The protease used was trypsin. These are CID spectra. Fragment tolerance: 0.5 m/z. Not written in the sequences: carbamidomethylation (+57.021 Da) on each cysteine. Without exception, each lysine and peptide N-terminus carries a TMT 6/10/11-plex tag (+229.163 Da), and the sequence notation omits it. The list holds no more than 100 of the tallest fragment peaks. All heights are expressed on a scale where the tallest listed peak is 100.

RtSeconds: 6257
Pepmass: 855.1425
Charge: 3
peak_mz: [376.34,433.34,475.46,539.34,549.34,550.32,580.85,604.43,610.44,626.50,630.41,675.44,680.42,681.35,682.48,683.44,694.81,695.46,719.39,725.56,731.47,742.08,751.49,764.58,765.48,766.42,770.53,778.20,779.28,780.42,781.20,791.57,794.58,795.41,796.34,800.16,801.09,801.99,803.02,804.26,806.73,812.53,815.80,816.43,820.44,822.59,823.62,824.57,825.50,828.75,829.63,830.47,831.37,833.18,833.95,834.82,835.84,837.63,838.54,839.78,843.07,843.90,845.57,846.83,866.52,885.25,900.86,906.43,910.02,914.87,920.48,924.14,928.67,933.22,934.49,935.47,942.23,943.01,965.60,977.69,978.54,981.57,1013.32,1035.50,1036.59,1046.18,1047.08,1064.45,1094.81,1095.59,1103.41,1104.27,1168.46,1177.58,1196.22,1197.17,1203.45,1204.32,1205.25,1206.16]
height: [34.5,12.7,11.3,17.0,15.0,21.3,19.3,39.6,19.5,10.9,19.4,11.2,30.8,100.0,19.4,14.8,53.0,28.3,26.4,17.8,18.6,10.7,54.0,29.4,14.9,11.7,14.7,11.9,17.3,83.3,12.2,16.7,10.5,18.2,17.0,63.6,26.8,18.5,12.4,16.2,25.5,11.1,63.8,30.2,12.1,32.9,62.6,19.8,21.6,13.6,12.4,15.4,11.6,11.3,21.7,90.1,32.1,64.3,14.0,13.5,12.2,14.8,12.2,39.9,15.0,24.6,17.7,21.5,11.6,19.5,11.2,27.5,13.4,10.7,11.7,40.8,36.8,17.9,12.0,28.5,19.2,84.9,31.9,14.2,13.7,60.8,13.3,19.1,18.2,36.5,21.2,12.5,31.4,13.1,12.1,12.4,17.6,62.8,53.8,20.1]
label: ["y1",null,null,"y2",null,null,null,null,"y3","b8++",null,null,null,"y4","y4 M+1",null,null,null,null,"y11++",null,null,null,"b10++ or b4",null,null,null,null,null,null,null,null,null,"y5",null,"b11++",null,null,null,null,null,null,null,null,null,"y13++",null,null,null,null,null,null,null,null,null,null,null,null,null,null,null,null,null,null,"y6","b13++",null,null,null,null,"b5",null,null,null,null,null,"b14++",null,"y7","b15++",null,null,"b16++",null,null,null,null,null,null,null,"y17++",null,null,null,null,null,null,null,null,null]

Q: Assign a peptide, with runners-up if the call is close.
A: ELYERPPHLYAVANAAYK
How sure: confident

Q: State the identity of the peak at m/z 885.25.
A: At m/z 885.25 the ion is b13++, which denotes the first 13 residues (ELYERPPHLYAVA), charge 2+.

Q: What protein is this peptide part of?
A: Unconventional myosin-Ig (MYO1G, B0I1T2), residues 70 to 87.

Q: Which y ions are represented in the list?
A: y1, y2, y3, y4, y5, y6, y7, y11, y13 and y17.

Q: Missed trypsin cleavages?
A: No, none.